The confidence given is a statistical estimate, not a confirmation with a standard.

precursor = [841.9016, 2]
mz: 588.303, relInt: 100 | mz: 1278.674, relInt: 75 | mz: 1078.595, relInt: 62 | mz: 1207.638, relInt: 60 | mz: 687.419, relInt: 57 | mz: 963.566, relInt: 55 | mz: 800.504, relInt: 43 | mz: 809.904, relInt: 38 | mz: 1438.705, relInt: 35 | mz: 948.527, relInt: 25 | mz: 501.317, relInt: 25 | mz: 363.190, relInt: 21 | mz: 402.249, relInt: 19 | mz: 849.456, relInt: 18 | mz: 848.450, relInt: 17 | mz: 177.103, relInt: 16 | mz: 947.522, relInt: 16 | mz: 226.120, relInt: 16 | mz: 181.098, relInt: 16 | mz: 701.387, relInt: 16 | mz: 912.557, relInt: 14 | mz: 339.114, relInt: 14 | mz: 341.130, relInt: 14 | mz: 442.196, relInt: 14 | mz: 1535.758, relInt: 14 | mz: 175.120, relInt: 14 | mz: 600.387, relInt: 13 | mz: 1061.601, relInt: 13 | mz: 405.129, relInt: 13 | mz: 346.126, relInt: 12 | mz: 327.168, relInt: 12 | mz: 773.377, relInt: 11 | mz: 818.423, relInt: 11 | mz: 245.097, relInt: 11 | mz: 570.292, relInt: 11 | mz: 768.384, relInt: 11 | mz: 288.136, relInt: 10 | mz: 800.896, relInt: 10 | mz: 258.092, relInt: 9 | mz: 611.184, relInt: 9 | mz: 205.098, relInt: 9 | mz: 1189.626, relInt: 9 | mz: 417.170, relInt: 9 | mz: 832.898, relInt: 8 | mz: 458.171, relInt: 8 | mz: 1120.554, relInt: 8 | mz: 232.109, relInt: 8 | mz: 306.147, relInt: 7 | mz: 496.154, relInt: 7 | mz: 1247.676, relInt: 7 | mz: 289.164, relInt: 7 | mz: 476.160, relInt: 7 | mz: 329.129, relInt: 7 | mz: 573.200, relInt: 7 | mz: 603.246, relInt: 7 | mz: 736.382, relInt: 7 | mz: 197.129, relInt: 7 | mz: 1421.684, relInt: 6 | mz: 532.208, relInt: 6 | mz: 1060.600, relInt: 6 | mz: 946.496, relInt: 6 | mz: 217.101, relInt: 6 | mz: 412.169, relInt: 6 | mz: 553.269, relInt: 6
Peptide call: M[Oxidation]PC[Carbamidomethyl]AEDYLSVVLNR (prob. 99%)
Molecular formula: C71H115N19O24S2 | Theoretical neutral mass: 1681.7804 Da | Mass error: +4.9 ppm | Precursor neutral mass: 1681.789 Da | Residues whose order the peaks leave open: none
Fragment matches: y(1) at 175.120 | b(2)-CH4SO at 181.098 | a(2) at 217.101 | b(2) at 245.097 | int PC[Carbamidomethyl] at 258.092 | y(2) at 289.164 | int PC[Carbamidomethyl]A at 329.129 | b(3)-CH4SO at 341.130 | y(3) at 402.249 | b(3) at 405.129 | b(4)-CH4SO at 412.169 | int PC[Carbamidomethyl]AE at 458.171 | b(4) at 476.160 | y(4) at 501.317 | int PC[Carbamidomethyl]AED at 573.200 | y(5) at 600.387 | y(6) at 687.419 | y(13)^2+ at 768.384 | y(7) at 800.504 | precursor-CH4SO^2+ at 809.904 | precursor-H2O^2+ at 832.898 | y(8) at 963.566 | y(9) at 1078.595 | y(10)-H2O at 1189.626 | y(10) at 1207.638 | y(11) at 1278.674 | y(12)-NH3 at 1421.684 | y(12) at 1438.705 | y(13) at 1535.758

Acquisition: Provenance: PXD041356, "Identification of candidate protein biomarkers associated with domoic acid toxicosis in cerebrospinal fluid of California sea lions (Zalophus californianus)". Sample origin: Zalophus californianus. Sample details: material: cerebrospinal fluid; setting: stranded animals in rehabilitation, collected post-mortem. Proteolysis: trypsin. The spectra were recorded on Orbitrap Fusion Lumos.